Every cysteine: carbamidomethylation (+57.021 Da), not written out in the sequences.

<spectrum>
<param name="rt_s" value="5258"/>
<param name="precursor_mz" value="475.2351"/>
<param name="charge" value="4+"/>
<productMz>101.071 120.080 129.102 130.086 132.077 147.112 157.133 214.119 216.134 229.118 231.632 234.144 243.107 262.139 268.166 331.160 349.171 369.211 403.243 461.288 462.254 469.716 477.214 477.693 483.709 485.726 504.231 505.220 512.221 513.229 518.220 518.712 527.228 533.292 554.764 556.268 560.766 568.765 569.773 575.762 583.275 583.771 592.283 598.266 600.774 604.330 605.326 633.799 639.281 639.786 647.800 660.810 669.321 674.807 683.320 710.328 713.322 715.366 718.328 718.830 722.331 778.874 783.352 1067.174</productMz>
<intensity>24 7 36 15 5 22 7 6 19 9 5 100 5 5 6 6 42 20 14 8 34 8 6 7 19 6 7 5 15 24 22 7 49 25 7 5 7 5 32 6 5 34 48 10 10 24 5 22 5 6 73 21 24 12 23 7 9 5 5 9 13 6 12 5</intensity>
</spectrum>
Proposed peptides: {"VNQIGSVTESIQAALDSK + a calcium ion in place of two protons (+37.947 Da) (site open)": 0.90}
Protein: phosphopyruvate hydratase (AXG93_2839s1230, A0A176VEL9)
Assigned peaks:
101.07	imm. Q
129.10	y1-H2O+
130.09	y1-NH3+
147.11	y1+
214.12	b2+
216.13	y2-H2O+
231.63	y4++
234.14	y2+
331.16	y3-H2O+
349.17	y3+
462.25	y4+
533.29	y5+
600.77	y11++
604.33	y6+
713.32	y14-H2O++
715.37	y7-NH3+
722.33	y14++
778.87	y15++

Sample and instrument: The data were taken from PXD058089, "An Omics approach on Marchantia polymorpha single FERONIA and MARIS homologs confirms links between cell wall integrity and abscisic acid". Sample from Marchantia polymorpha. Sample conditions: run type: fraction series; material: thallus with rhizoids; pooled conditions: Tak-1, Tak-2, Mpfer-1, Mpmri-1; extract: strong cation exchange fractionation; fraction: SCX fraction 6. Cleavage enzyme: trypsin. Recorded with HCD fragmentation (instrument: Q Exactive Plus).